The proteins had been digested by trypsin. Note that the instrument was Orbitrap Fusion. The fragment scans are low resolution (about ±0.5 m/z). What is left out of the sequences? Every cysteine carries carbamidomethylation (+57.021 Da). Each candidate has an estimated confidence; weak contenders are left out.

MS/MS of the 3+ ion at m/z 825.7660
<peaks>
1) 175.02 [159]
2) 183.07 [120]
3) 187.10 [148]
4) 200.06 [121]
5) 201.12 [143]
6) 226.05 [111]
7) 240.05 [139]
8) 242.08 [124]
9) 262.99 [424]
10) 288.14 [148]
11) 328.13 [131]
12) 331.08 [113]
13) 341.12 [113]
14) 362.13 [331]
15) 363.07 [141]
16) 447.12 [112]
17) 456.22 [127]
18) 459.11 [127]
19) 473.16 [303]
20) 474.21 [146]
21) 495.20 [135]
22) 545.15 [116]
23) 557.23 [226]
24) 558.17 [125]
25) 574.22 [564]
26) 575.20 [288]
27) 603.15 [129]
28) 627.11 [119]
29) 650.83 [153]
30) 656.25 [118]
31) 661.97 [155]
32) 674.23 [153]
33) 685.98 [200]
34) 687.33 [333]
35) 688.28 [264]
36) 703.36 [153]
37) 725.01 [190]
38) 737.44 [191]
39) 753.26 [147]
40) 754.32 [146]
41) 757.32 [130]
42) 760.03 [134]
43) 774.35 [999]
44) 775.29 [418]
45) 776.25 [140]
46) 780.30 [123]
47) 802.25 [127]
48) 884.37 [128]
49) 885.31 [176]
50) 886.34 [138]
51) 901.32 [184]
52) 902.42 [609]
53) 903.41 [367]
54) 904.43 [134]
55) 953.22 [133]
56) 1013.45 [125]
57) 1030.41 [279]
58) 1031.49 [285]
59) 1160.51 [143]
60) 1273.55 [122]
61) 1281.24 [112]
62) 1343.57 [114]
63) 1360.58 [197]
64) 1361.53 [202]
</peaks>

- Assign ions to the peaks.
  - y1+ +R, 175.02
- y2+ +L, 288.14
- y4+ +NA, 473.16
- y5+ +T, 574.22
- y6+ +L, 687.33
- y7+ +S, 774.35
- y8+ +Q, 902.42
- y9+ +Q, 1030.41
- y11+ +NE, 1273.55
- y12+ +S, 1360.58
- y13++ +L, 737.44
- b2+ +FD, 262.99
- b3+ +V, 362.13
- b5+ +LQ, 603.15
- b6+ +A, 674.23
- b7+ +Q, 802.25
- y3-H2O+, 341.12
- y5-NH3+, 557.23
- y7-NH3+, 757.32
- y9-NH3+, 1013.45
- y12-NH3+, 1343.57
- b6-H2O+, 656.25
- a4+, 447.12
- b8-NH3+ or y8-H2O+, 884.37
- b8+ or y16++, 901.32
- y5+ isotope, 575.20
- y7+ isotope, 775.29
- y8+ isotope, 903.41
- y12+ isotope, 1361.53

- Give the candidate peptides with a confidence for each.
  FDVLQAQVTLSNEQQSLTNALR
How sure: 99%
Also possible: n/a

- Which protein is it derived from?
  Outer membrane efflux protein (Tery_4505, Q10W83), residues 713 to 734.

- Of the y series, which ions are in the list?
  y1, y2, y4, y5, y6, y7, y8, y9, y11, y12 and y13.

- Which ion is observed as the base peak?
  The peak at m/z 774.35 is assigned to y7+, which represents the last 7 residues (SLTNALR), charge 1+.

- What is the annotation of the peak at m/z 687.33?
  Peak at m/z 687.33, assigned y6+: the last 6 residues (LTNALR), charge 1+.